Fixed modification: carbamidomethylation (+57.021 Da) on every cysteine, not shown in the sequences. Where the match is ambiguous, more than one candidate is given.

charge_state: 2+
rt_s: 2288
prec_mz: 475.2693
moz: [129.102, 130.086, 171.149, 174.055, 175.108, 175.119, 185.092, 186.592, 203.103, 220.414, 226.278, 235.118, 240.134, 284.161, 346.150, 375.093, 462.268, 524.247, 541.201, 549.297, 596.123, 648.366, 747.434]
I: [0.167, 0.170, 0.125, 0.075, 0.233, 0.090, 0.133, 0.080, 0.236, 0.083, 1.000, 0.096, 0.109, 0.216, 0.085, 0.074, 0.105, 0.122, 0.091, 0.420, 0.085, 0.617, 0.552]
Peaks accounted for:
- a2+, 175.108
- y1+, 175.119
- b2-H2O+, 185.092
- b2+, 203.103
- b3-H2O+, 284.161
- y4+, 462.268
- y5+, 549.297
- y6+, 648.366
- y7+, 747.434
Shortlist:
1) TTVVSSLSR (0.99)
PTMs: none; Precursor mass error: +0.0 ppm; Explained intensity: 52%; Bond coverage: 5 of 8; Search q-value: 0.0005; Protein: Uncharacterized protein (CHLRE_01g027150v5, A0A2K3E6J0); Protein positions: 617-625; Protein's organism: Chlamydomonas reinhardtii; Order not shown by the fragments: S6-S8

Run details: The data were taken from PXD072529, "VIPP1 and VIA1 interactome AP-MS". The study's record names Synechocystis sp. PCC 6803 and Chlamydomonas reinhardtii. Sample details: extract: co-immunoprecipitation eluate, in-gel trypsin digest. Enzyme: trypsin. Fragment ions were generated by HCD.